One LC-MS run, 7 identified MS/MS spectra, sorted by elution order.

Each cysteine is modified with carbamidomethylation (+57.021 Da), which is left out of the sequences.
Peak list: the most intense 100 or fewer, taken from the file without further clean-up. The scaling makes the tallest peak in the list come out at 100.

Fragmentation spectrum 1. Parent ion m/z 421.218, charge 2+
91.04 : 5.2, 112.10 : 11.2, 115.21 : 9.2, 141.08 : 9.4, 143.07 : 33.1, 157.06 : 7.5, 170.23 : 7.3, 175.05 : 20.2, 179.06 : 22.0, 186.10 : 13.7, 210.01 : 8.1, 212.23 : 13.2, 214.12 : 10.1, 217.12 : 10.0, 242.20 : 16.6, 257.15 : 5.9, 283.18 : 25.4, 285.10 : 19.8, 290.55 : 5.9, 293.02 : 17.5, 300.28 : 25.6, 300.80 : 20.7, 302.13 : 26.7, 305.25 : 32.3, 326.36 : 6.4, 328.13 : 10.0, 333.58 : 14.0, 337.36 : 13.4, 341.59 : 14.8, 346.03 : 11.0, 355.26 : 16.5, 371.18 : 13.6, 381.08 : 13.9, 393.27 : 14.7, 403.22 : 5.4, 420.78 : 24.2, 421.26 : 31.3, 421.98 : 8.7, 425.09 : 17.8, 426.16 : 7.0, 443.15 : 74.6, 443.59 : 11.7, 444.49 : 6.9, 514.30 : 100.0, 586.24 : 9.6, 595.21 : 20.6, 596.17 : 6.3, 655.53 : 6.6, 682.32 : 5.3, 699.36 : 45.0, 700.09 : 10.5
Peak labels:
* 175.05 = y1
* 346.03 = y3
* 443.15 = y4
* 514.30 = y5
* 699.36 = y7
* 143.07 = b2
* 257.15 = b3
* 157.06 = y1-18
* 214.12 = y2-18
* 682.32 = y7-17
* 371.18 = a5
* 328.13 = b4 or y3-18
Assignment: AANAAPNGR (prob. 99%)

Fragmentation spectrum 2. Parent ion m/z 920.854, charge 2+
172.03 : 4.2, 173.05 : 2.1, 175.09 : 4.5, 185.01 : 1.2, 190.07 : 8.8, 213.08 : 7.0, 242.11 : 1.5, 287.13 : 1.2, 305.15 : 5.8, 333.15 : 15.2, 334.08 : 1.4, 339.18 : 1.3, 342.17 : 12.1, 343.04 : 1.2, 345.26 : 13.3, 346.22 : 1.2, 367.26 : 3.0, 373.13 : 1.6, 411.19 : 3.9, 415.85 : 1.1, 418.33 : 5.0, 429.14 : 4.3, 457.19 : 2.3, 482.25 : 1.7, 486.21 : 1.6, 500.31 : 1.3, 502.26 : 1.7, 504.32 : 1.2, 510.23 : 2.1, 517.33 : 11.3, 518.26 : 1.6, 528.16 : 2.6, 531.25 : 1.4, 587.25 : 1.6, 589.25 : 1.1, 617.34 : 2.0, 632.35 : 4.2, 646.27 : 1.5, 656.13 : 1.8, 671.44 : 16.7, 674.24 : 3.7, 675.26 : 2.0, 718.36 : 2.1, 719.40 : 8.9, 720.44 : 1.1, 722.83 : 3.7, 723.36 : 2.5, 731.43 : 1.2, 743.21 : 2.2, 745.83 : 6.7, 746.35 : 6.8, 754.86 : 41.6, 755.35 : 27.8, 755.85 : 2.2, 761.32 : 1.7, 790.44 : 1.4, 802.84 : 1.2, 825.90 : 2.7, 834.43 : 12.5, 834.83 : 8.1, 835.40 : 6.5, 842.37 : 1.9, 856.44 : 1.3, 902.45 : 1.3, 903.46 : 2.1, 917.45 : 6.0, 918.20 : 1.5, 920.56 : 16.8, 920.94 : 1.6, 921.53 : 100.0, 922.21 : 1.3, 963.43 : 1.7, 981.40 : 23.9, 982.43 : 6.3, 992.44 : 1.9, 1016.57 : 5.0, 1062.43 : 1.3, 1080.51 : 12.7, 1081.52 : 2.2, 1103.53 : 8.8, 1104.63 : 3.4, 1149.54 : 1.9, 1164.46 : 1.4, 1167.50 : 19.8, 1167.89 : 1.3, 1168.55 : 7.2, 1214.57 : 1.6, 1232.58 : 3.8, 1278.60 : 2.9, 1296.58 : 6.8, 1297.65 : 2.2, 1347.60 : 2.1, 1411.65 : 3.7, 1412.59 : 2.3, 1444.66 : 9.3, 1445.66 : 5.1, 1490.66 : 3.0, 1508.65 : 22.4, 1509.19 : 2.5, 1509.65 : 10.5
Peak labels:
* 175.09 = y1
* 345.26 = y3
* 517.33 = y5
* 632.35 = y6
* 719.40 = y7
* 834.43 = y8
* 981.40 = y9
* 1080.51 = y10
* 1167.50 = y11
* 1296.58 = y12
* 1411.65 = y13
* 1508.65 = y14
* 754.86 = y14^2+
* 834.83 = y15^2+
* 173.05 = b2
* 333.15 = b3
* 674.24 = b6
* 761.32 = b7
* 500.31 = y5-17
* 963.43 = y9-18
* 1062.43 = y10-18
* 1149.54 = y11-18
* 1278.60 = y12-18
* 1490.66 = y14-18
* 745.83 = y14-18^2+
* 743.21 = b7-18
* 842.37 = b8-18
* 305.15 = a3
* 646.27 = a6
* 518.26 = y5 iso1
* 675.26 = b6 iso1
* 720.44 = y7 iso1
* 982.43 = y9 iso1
* 1081.52 = y10 iso1
* 1297.65 = y12 iso1
* 1412.59 = y13 iso1
Assignment: DGCPDESVM(+15.99)DSDGDGIR (prob. 99%)

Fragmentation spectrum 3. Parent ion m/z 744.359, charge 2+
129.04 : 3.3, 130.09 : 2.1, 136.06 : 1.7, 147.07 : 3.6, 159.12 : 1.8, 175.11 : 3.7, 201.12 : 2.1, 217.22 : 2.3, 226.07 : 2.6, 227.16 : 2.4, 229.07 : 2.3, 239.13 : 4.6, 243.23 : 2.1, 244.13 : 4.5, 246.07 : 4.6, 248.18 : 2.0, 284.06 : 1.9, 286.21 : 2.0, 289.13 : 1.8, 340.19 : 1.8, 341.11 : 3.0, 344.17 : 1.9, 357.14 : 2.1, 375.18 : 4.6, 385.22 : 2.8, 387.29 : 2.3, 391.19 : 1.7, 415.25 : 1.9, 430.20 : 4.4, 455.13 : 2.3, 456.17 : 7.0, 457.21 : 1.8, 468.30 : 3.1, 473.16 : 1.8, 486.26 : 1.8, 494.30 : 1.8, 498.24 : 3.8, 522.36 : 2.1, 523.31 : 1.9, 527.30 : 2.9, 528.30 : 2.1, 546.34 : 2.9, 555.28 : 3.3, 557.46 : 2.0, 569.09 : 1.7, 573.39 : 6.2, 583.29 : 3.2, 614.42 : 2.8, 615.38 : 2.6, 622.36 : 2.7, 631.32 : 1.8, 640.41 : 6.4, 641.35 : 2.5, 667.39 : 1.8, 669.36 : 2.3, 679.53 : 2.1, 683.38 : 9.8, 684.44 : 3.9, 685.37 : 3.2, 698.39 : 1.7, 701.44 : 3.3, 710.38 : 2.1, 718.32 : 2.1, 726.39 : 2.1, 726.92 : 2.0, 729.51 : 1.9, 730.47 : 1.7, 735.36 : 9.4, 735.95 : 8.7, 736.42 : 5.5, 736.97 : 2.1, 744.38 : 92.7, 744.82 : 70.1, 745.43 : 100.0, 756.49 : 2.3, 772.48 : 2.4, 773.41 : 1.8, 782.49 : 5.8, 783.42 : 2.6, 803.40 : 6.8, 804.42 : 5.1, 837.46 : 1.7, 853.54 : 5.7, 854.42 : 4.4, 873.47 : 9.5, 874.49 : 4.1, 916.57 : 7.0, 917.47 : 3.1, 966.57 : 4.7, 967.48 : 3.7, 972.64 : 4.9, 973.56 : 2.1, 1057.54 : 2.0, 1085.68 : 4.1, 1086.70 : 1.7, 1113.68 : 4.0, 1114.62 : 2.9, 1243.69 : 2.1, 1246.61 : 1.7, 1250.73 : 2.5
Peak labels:
* 175.11 = y1
* 289.13 = y2
* 546.34 = y4
* 683.38 = y5
* 782.49 = y6
* 853.54 = y7
* 966.57 = y8
* 1113.68 = y9
* 557.46 = y9^2+
* 246.07 = b2
* 375.18 = b3
* 522.36 = b4
* 229.07 = b2-17
* 357.14 = b3-18
* 494.30 = a4
* 735.36 = precursor-18^2+
* 684.44 = y5 iso1
* 783.42 = y6 iso1
* 967.48 = y8 iso1
* 1114.62 = y9 iso1
Assignment: MNEFLAVHQENR (prob. 99%)

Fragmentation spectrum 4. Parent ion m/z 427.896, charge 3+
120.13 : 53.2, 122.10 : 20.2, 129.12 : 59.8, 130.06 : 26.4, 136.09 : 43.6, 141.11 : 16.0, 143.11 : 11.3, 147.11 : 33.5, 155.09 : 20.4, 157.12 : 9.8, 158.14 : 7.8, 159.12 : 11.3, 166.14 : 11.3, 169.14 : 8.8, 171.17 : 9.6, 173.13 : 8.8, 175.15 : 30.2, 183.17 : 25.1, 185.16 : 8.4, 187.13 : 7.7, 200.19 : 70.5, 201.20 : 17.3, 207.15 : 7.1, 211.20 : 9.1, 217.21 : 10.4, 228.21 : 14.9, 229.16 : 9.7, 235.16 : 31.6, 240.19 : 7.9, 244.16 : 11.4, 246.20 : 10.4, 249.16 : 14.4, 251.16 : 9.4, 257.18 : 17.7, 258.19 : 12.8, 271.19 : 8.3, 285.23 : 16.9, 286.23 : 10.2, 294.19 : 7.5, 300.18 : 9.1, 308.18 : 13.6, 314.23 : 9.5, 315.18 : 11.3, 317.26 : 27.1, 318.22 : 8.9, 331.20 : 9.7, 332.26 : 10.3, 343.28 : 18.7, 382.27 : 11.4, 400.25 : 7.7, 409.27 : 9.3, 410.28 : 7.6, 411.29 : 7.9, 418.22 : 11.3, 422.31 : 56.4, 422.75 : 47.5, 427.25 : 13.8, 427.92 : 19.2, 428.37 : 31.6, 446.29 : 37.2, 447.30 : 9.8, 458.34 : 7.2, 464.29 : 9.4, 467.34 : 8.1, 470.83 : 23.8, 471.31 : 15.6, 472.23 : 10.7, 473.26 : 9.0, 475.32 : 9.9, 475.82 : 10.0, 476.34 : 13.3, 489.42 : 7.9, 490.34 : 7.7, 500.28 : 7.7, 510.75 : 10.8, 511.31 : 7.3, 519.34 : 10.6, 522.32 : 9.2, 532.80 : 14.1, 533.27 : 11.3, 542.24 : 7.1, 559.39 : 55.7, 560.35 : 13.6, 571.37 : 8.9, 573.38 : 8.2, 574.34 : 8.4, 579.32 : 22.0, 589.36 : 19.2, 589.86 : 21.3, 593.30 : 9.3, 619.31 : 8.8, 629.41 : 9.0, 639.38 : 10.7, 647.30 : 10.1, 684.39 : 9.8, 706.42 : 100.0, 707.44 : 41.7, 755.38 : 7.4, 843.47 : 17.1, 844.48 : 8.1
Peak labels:
* 175.15 = y1
* 246.20 = y2
* 317.26 = y3
* 446.29 = y4
* 559.39 = y5
* 706.42 = y6
* 843.47 = y7
* 470.83 = y8^2+
* 228.21 = b2
* 157.12 = y1-18
* 300.18 = y3-17
* 542.24 = y5-17
* 211.20 = b2-17
* 200.19 = a2
* 411.29 = a4
* 314.23 = a3 or y8^3+
* 120.13 = immonium F
* 447.30 = y4 iso1
* 560.35 = y5 iso1
* 707.44 = y6 iso1
* 844.48 = y7 iso1
Assignment: NINPHFIEAAR (prob. 99%)

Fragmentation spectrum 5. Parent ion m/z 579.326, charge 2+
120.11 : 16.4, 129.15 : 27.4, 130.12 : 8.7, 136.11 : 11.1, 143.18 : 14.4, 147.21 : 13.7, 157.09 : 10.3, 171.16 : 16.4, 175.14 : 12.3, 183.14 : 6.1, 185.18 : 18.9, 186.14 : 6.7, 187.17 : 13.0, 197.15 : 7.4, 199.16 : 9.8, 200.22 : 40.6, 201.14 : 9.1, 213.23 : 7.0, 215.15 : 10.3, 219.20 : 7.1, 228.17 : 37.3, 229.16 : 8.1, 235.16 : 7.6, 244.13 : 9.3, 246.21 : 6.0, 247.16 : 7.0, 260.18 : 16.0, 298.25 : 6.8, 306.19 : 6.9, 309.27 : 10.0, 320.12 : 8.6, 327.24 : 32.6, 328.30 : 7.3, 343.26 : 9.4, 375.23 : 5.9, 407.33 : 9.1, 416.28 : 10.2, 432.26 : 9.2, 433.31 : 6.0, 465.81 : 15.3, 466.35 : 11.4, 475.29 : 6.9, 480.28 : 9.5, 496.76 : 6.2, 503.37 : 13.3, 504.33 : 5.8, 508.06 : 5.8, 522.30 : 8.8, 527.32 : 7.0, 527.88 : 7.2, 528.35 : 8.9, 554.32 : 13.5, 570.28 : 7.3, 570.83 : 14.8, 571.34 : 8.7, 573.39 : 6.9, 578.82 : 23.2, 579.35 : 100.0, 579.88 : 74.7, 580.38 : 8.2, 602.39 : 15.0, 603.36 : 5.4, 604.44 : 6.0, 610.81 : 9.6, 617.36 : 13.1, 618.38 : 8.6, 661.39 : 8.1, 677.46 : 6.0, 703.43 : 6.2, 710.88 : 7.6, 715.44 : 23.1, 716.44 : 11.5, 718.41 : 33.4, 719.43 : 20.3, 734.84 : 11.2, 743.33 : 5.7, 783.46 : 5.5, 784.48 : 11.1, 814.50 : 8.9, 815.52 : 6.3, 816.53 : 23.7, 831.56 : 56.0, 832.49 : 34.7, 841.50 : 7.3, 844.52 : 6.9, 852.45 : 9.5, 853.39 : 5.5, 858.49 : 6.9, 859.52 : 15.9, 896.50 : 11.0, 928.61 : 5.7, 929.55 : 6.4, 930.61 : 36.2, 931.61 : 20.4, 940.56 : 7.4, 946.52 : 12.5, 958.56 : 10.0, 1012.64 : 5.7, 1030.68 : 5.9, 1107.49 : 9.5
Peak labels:
* 175.14 = y1
* 246.21 = y2
* 480.28 = y4
* 617.36 = y5
* 718.41 = y6
* 831.56 = y7
* 416.28 = y7^2+
* 930.61 = y8
* 465.81 = y8^2+
* 522.30 = y9^2+
* 228.17 = b2
* 327.24 = b3
* 814.50 = y7-17
* 309.27 = b3-18
* 661.39 = b6-17
* 200.22 = a2
* 570.28 = precursor-18^2+
* 120.11 = immonium F
* 719.43 = y6 iso1
* 832.49 = y7 iso1
* 931.61 = y8 iso1
Assignment: NLVLTHFSAR (prob. 99%)

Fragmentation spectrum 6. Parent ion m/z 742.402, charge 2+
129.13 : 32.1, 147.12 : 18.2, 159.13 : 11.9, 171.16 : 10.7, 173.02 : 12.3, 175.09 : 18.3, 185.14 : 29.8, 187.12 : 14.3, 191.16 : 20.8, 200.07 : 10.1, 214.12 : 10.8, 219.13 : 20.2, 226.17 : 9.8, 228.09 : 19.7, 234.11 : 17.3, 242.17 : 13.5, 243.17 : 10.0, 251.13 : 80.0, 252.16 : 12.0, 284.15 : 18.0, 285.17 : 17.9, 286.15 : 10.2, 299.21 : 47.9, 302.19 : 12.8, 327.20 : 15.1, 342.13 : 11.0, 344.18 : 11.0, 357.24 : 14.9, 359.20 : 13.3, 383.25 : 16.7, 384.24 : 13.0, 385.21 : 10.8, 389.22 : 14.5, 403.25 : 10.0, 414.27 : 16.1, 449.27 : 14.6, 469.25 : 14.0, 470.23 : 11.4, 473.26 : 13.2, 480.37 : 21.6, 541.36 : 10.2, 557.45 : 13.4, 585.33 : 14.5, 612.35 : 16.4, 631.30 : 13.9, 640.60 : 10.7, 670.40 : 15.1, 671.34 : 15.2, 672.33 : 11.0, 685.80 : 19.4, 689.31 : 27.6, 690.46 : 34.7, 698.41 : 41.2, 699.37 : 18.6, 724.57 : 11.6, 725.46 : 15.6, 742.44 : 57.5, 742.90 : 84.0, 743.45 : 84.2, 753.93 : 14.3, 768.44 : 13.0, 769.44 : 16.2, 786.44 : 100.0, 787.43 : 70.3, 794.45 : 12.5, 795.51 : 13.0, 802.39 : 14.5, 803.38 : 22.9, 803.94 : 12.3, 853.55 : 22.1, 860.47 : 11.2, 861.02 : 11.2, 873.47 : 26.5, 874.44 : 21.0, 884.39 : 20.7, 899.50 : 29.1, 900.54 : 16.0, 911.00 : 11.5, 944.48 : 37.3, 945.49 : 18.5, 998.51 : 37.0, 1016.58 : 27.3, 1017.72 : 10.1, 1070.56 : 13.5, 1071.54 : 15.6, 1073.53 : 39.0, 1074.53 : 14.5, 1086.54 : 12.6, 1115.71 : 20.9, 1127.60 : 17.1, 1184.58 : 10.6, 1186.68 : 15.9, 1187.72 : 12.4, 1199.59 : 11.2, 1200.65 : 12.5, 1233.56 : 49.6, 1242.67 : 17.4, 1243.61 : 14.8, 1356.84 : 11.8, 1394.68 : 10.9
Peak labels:
* 175.09 = y1
* 689.31 = y6
* 786.44 = y7
* 899.50 = y8
* 998.51 = y9
* 1127.60 = y10
* 1242.67 = y11
* 242.17 = b2
* 357.24 = b3
* 585.33 = b5
* 698.41 = b6
* 795.51 = b7
* 389.22 = y4-17
* 671.34 = y6-18
* 469.25 = b4-17
* 214.12 = a2
* 159.13 = immonium W
* 699.37 = b6 iso1
* 900.54 = y8 iso1
* 1243.61 = y11 iso1
Assignment: KIDEVIPPWGSSR (prob. 99%)

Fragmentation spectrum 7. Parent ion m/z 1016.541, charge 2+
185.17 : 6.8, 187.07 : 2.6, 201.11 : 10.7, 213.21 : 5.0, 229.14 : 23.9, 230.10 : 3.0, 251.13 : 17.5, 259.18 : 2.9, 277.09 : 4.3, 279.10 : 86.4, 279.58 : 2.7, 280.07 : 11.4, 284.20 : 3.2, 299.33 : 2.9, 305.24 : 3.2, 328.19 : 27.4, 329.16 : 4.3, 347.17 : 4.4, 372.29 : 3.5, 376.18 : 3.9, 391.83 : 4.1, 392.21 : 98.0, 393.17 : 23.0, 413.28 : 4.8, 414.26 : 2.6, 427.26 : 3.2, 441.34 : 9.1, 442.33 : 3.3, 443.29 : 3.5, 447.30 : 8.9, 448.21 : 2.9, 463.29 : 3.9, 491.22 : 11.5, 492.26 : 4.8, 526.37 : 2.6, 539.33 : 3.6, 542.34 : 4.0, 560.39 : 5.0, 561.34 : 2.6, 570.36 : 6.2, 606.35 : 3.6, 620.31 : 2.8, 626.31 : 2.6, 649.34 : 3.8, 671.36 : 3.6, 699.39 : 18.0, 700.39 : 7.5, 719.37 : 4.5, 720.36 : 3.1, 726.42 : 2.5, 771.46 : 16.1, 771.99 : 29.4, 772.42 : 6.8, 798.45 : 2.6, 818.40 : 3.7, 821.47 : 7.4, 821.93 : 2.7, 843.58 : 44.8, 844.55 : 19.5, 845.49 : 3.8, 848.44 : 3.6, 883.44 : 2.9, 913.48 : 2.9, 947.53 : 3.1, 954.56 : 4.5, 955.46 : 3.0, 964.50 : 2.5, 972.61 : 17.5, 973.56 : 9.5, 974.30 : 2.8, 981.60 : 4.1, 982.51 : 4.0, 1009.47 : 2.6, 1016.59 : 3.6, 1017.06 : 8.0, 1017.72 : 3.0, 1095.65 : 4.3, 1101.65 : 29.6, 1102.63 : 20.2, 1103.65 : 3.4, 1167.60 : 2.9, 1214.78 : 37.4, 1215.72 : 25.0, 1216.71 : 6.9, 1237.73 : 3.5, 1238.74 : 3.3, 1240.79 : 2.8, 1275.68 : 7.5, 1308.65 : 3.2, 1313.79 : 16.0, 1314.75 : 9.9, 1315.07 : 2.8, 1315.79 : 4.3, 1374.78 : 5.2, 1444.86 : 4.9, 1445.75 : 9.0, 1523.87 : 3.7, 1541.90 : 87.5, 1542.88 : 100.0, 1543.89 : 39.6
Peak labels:
* 305.24 = y3
* 376.18 = y4
* 447.30 = y5
* 843.58 = y9
* 972.61 = y10
* 1101.65 = y11
* 1214.78 = y12
* 1313.79 = y13
* 1444.86 = y14
* 1541.90 = y15
* 771.46 = y15^2+
* 279.10 = b2
* 392.21 = b3
* 491.22 = b4
* 719.37 = b6
* 818.40 = b7
* 954.56 = y10-18
* 1523.87 = y15-18
* 570.36 = b5-18
* 913.48 = b8-18
* 251.13 = a2
* 463.29 = a4
* 393.17 = b3 iso1
* 448.21 = y5 iso1
* 492.26 = b4 iso1
* 844.55 = y9 iso1
* 955.46 = y10-18 iso1
* 973.56 = y10 iso1
* 1102.63 = y11 iso1
* 1215.72 = y12 iso1
* 1314.75 = y13 iso1
* 1542.88 = y15 iso1
Assignment: DYLVPMVIEEPSVIAAASK (prob. 99%)

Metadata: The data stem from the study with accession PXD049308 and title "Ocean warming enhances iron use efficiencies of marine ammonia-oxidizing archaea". The origin of the sample is Nitrosopumilus maritimus SCM1. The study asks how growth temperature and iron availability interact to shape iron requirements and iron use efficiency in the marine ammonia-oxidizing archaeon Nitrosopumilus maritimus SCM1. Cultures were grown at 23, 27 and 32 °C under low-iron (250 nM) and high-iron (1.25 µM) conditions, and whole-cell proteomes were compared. Experimental condition: strain: SCM1; material: whole cells; medium: trace metal clean medium with 1 mM ammonia. Digestion protease: trypsin. The mass spectrometer used for acquisition was Orbitrap Fusion. Fragments were measured at unit resolution, so match them within 0.5 m/z.